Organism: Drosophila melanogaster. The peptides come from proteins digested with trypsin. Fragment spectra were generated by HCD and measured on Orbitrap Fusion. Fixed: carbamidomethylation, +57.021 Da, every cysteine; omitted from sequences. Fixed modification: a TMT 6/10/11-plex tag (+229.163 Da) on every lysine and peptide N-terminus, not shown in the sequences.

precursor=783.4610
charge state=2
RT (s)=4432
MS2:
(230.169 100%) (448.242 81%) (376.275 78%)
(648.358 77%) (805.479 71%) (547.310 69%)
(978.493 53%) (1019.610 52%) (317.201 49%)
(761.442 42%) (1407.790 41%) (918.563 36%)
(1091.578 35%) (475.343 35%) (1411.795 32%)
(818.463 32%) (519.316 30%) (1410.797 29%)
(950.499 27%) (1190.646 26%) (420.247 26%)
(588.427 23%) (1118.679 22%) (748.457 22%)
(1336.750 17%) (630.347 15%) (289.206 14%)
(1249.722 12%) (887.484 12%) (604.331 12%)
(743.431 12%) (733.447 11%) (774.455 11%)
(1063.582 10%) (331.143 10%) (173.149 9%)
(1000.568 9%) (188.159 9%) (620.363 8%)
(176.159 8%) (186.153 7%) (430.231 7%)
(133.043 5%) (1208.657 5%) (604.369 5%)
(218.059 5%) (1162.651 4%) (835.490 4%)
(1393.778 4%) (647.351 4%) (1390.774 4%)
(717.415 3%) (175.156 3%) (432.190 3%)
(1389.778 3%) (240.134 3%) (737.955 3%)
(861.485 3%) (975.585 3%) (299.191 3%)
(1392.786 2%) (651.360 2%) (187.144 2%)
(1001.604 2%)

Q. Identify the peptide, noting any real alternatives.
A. {"SMVTLGCLVK": "very high, 99%"}

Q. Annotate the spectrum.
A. imm C(cam) at 133.043, internal GC at 218.059, whole tag at 230.169, a_1 at 289.206, b_1 at 317.201, internal LGC at 331.143, y_1 at 376.275, a_2 at 420.247, b_2-H2O at 430.231, internal TLGC at 432.190, b_2 at 448.242, y_2 at 475.343, a_3 at 519.316, b_3 at 547.310, y_3 at 588.427, a_4 at 620.363, b_4-H2O at 630.347, b_4 at 648.358, a_5 at 733.447, b_5-H2O at 743.431, y_4 at 748.457, b_5 at 761.442, prec-H2O++ at 774.455, y_5 at 805.479, b_6 at 818.463, y_6 at 918.563, a_7 at 950.499, b_7 at 978.493, y_7-H2O at 1001.604, y_7 at 1019.610, a_8 at 1063.582, b_8 at 1091.578, y_8 at 1118.679, a_9 at 1162.651, b_9 at 1190.646, y_9 at 1249.722

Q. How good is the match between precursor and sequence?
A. Computed m/z 783.4616, giving -0.8 ppm error.